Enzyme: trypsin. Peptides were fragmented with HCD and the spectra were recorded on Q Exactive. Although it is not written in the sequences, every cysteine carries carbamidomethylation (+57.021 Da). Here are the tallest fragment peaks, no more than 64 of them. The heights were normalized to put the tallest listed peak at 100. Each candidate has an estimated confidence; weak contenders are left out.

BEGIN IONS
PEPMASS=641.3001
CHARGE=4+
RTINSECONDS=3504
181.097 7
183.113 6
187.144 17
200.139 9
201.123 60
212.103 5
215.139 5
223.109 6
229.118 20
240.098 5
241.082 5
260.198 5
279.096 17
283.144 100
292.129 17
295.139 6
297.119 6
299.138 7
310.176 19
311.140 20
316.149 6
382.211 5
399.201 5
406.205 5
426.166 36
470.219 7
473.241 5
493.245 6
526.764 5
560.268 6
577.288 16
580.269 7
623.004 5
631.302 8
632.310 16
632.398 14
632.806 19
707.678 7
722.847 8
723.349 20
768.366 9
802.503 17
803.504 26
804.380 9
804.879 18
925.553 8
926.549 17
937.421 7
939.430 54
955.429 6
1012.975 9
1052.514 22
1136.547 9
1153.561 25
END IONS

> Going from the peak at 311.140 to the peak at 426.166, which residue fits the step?
The step is 115.026; aspartate (D) has residue mass 115.027 and matches it.

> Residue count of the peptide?
Number of residues: 20.

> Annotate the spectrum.
283.144 a2+ | 201.123 int. LS | 939.430 y8+ | 426.166 b3+ | 1153.561 y10+ | 1052.514 y9+ | 311.140 b2+ | 229.118 int. DL | 632.806 y11-NH3++ | 310.176 y2+ | 804.879 y13++ 13C | 279.096 int. YD | 292.129 int. YQ | 187.144 int. TI-CO | 632.310 y11-H2O++ | 577.288 y10++ | 804.380 y13++ | 768.366 y6+ | 1136.547 y10-NH3+ | 722.847 y12++ | 631.302 y5+ | 470.219 y8++ | 580.269 int. SSK(gg)Y | 560.268 y4+ | 183.113 int. LS-H2O | 316.149 int. DLS | 473.241 y3+ | 526.764 y9++ | 215.139 int. TI | 406.205 int. K(gg)Y

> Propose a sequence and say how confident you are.
FYDLSSK(gg)YYQTIGNHASYYK
Match confidence: very likely, 90%
Lower-ranked matches: none

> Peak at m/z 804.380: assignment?
The peak at m/z 804.380 is y13++: the last 13 residues (YYQTIGNHASYYK), charge 2+.

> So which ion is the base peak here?
Peak m/z 283.144 -> a2+: the first 2 residues (FY), charge 1+, minus CO.